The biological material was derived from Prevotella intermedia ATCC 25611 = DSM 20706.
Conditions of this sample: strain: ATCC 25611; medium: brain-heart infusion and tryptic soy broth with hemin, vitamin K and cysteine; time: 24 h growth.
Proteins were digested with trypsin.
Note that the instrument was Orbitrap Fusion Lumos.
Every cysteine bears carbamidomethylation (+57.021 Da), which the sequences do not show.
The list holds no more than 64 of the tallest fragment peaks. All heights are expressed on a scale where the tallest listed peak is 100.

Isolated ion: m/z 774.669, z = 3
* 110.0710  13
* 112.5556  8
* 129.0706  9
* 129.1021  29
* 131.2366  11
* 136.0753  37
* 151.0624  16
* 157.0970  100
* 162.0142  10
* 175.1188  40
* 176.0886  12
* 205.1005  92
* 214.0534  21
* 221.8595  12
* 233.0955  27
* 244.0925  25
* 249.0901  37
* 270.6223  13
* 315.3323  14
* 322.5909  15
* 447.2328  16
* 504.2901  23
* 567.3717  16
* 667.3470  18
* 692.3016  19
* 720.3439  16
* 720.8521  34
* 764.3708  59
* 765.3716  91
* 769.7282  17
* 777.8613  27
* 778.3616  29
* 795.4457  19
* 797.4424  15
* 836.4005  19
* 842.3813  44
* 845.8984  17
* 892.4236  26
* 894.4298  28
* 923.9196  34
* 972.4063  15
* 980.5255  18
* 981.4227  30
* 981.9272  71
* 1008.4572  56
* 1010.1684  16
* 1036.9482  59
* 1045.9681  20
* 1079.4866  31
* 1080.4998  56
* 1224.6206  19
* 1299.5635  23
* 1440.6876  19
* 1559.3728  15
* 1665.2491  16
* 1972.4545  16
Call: TMQDYEDSENEANKYSNKR [99%]
Molecular formula: C94H144N28O39S
Share of listed intensity explained: 32%
Backbone bonds with an ion: 11 of 18
Fragment annotation:
* 110.0710  13 ?
* 112.5556  8 ?
* 129.0706  9 ?
* 129.1021  29 ?
* 131.2366  11 ?
* 136.0753  37 immonium Y
* 151.0624  16 ?
* 157.0970  100 ?
* 162.0142  10 ?
* 175.1188  40 y1
* 176.0886  12 ?
* 205.1005  92 a2
* 214.0534  21 ?
* 221.8595  12 ?
* 233.0955  27 b2
* 244.0925  25 ?
* 249.0901  37 ?
* 270.6223  13 ?
* 315.3323  14 ?
* 322.5909  15 ?
* 447.2328  16 ?
* 504.2901  23 y4
* 567.3717  16 ?
* 667.3470  18 y5
* 692.3016  19 ?
* 720.3439  16 y12 2+
* 720.8521  34 ?
* 764.3708  59 ?
* 765.3716  91 ?
* 769.7282  17 ?
* 777.8613  27 y13 2+
* 778.3616  29 y13 2+ iso1
* 795.4457  19 y6
* 797.4424  15 ?
* 836.4005  19 ?
* 842.3813  44 y14 2+
* 845.8984  17 ?
* 892.4236  26 ?
* 894.4298  28 ?
* 923.9196  34 y15 2+
* 972.4063  15 ?
* 980.5255  18 y8
* 981.4227  30 y16 2+
* 981.9272  71 ?
* 1008.4572  56 ?
* 1010.1684  16 ?
* 1036.9482  59 y17-NH3 2+
* 1045.9681  20 ?
* 1079.4866  31 ?
* 1080.4998  56 ?
* 1224.6206  19 ?
* 1299.5635  23 ?
* 1440.6876  19 ?
* 1559.3728  15 ?
* 1665.2491  16 ?
* 1972.4545  16 ?